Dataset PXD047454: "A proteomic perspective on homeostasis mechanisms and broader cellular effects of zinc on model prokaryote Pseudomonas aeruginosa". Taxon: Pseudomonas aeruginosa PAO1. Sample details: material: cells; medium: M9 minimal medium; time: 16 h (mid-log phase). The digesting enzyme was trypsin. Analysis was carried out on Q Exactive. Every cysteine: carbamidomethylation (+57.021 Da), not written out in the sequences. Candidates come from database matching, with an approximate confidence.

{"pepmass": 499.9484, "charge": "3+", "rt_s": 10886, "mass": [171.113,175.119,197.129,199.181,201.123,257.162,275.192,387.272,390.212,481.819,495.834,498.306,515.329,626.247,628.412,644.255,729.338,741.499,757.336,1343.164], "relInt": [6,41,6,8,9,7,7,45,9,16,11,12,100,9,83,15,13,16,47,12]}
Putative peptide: DPTSGEGLLLQLVR - 90%
Formula: C65H112N18O22
Explained intensity: 83%
Bonds covered: 6 of 13
Protein: Coenzyme A biosynthesis bifunctional protein CoaBC (coaC, Q9HTN4)
Order not shown by the fragments: D1-G7, L12-V13
Peak labels: internal GL 171.113, y1 175.119, y2-NH3 257.162, y3 387.272, y4-NH3 498.306, y4 515.329, b7-H2O 626.247, y5 628.412, b7 644.255, a8 729.338, y6 741.499, b8 757.336